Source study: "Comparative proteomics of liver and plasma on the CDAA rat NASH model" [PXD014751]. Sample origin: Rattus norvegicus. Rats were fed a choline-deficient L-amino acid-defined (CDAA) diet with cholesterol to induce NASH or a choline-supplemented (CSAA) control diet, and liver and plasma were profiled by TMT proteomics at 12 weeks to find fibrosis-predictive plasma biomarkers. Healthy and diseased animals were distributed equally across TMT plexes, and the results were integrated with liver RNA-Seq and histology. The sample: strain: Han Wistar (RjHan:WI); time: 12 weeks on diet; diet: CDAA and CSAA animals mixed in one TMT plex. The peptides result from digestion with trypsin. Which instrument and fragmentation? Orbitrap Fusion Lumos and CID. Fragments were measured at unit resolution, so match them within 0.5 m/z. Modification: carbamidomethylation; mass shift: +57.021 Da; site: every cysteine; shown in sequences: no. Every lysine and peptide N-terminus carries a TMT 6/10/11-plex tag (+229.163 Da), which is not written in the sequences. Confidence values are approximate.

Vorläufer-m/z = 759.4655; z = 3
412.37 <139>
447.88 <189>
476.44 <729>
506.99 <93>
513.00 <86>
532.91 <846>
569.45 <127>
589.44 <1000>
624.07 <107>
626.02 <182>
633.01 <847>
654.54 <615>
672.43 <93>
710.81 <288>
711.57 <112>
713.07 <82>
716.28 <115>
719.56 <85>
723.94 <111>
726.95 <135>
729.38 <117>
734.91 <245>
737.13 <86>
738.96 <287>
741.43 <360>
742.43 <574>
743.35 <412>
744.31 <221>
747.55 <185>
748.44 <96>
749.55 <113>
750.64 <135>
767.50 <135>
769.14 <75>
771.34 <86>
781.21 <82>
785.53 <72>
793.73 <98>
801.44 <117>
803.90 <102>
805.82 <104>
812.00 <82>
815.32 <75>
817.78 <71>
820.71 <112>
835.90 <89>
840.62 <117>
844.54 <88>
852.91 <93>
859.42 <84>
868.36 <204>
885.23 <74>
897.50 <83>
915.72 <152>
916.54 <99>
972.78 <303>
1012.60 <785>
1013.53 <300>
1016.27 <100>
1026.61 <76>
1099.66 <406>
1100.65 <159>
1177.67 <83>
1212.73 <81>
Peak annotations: 672.43 = y6+, 915.72 = y9+, 1012.60 = y10+, 506.99 = y10++, 1099.66 = y11+, 1212.73 = y12+, 476.44 = b8++, 532.91 = b9++, 1177.67 = b10+, 589.44 = b10++, 633.01 = b11++, 972.78 = b18++, 1016.27 = b19++, 840.62 = y8-H2O+, 624.07 = b11-H2O++, 654.54 = y6-H2O+ or y13-H2O++, 916.54 = y9+ isotope, 1013.53 = y10+ isotope, 1100.65 = y11+ isotope
Likeliest peptide: ALAPQLAGLLSPGSVLLLSAR
Match confidence: 90%
PTMs: only the fixed ones | Calculated monoisotopic mass: 2275.3830 Da | Cleavages seen: 8 of 20 | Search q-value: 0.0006 | Protein: Sepiapterin reductase (Spr, P18297) | Protein's organism: Rattus norvegicus | Precursor neutral mass: 2275.375 Da | Order taken from the database: A1-G8, G13-V15, A20-R21